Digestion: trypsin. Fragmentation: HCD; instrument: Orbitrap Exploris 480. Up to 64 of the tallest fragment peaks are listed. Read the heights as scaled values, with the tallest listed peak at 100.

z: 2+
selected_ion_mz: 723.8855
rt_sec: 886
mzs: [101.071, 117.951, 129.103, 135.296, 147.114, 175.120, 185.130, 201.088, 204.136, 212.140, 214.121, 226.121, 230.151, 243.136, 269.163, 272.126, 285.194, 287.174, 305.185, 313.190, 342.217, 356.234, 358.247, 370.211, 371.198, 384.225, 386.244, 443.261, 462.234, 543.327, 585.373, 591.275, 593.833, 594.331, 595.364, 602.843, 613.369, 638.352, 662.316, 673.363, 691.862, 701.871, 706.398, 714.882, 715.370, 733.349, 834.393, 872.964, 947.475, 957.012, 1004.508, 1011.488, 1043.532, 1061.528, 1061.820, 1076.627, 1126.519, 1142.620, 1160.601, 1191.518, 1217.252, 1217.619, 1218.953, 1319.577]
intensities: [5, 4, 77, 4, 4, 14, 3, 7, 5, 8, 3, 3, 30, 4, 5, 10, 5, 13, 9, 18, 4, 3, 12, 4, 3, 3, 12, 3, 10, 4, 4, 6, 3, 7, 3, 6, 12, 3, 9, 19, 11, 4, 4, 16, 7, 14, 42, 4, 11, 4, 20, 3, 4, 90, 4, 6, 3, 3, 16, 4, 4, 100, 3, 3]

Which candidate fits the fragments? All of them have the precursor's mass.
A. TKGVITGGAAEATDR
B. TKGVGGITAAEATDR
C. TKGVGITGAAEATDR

Pick B, TKGVGGITAAEATDR. Matches among the b and y ions: 12 for A, 17 for B and 14 for C.

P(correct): 0.99
Labelled peaks:
ion	m/z
y1	175.120
y4	462.234
y5	591.275
y6	662.316
y7	733.349
y8	834.393
y9	947.475
y10	1004.508
y11	1061.528
y12	1160.601
y13	1217.619
y14^2+	673.363
b2	230.151
b3	287.174
b4	386.244
b5	443.261
b7	613.369
y11-18	1043.532
b2-18	212.140
b3-18	269.163
b7-18	595.364
b9-18^2+	384.225
a4	358.247
a7	585.373
prec-18^2+	714.882
prec-17^2+	715.370
internal AE	201.088
internal GVG	214.121
internal AAE	272.126
internal KGV	285.194
internal KGVG	342.217